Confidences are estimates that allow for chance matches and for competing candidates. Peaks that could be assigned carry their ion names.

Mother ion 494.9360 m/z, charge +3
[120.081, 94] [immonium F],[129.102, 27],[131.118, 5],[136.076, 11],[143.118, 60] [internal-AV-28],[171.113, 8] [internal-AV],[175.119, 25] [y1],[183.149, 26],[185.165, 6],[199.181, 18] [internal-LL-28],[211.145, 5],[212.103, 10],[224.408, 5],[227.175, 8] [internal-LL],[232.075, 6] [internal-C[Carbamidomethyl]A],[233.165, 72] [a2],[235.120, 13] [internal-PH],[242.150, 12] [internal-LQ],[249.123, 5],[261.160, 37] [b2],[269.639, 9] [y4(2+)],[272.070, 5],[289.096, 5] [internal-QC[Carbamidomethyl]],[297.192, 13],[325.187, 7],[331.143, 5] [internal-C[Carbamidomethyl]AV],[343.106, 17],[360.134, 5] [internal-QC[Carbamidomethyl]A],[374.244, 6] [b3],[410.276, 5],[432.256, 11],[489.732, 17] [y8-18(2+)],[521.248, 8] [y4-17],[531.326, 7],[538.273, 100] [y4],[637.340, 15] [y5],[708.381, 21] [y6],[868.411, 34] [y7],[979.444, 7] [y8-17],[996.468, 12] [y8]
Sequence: LFLLQC[Carbamidomethyl]AVPHER
Posterior probability: 99%
Formula: C67H107N19O17S
Calculated monoisotopic mass: 1481.7813 Da
Precursor error: +3.3 ppm
Explained intensity: 78%
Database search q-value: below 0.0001
Species: Streptomyces peucetius

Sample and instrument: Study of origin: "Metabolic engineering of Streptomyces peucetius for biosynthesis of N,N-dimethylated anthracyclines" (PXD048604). organism=Streptomyces peucetius subsp. caesius. Proteins were subjected to digestion with trypsin. Instrument = Q Exactive HF; fragmentation = HCD.